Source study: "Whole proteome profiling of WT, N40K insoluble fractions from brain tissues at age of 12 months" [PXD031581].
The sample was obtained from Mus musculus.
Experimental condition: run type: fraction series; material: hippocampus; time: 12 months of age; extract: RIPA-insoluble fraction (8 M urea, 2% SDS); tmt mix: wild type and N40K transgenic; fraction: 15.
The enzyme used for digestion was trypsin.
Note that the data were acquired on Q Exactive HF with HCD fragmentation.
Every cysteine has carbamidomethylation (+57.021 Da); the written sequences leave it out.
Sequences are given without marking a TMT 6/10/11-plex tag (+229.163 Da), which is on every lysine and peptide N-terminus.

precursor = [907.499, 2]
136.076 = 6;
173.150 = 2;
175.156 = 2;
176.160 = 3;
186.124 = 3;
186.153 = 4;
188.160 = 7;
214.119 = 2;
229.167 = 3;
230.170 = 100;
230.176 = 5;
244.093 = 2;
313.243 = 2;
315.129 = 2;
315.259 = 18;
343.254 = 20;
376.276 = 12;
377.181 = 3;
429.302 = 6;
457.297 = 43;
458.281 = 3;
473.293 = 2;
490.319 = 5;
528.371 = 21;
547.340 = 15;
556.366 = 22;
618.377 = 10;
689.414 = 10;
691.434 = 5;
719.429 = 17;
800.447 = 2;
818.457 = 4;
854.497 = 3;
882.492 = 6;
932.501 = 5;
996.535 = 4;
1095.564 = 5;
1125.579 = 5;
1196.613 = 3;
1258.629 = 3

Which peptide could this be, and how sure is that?
INVYYNEAAGNK
How sure: 0.99

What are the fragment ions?
136.076 -> imm Y; 186.124 -> int. NV-28; 214.119 -> int. NV; 230.170 -> cleaved tag; 244.093 -> int. NE; 315.129 -> int. NEA; 315.259 -> a1; 343.254 -> b1; 376.276 -> y1; 377.181 -> int. NVY; 429.302 -> a2; 457.297 -> b2; 473.293 -> y2-17; 490.319 -> y2; 528.371 -> a3; 547.340 -> y3; 556.366 -> b3; 618.377 -> y4; 689.414 -> y5; 691.434 -> a4; 719.429 -> b4; 800.447 -> y6-18; 818.457 -> y6; 854.497 -> a5; 882.492 -> b5; 932.501 -> y7; 996.535 -> b6; 1095.564 -> y8; 1125.579 -> b7; 1196.613 -> b8; 1258.629 -> y9

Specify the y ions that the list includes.
y1, y2, y3, y4, y5, y6, y7, y8 and y9.

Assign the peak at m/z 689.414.
m/z 689.414 = y5; the last 5 residues (AAGNK), charge 1+.

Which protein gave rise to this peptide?
Tubulin beta-2A chain (Tubb2a, Q7TMM9), residues 47 to 58.